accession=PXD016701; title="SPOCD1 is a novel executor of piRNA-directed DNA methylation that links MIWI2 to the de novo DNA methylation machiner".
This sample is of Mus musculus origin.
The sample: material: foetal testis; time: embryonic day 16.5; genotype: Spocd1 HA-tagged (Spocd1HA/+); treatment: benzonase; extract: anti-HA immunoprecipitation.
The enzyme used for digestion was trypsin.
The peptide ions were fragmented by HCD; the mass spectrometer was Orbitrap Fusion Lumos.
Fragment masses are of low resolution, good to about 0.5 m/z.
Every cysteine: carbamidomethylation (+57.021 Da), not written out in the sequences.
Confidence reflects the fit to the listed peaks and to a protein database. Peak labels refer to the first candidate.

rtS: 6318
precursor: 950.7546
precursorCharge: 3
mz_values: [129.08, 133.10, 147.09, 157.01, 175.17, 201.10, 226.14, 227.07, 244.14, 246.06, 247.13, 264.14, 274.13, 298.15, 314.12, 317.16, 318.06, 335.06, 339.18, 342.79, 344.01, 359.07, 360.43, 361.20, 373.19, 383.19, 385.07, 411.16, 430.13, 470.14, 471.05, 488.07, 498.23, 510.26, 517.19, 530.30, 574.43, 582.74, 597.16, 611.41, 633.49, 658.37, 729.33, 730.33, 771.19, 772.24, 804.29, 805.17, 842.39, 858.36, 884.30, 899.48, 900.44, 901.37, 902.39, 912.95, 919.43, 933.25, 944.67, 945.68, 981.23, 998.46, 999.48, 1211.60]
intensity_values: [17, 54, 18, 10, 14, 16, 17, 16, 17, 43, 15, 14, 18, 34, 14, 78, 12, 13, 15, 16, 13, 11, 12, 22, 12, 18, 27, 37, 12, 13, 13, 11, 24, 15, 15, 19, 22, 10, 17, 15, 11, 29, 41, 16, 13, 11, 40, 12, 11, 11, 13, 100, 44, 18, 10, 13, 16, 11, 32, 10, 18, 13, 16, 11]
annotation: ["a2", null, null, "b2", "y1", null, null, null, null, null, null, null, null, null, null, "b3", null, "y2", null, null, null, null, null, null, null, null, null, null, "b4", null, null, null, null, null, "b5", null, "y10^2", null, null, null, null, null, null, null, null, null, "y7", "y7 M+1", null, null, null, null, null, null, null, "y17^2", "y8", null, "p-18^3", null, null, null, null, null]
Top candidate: GVCISPEAIVTADGADFPMDSSTGHCR - 90%
Modified residues: only the fixed ones
Chemical formula: C117H184N34O43S3
Calculated monoisotopic mass: 2849.2419 Da
Matched intensity: 23%
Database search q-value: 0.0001
Protein match: Secreted frizzled-related protein 3 (Frzb, P97401)
Protein's organism: Mus musculus
Observed mass: 2849.242 Da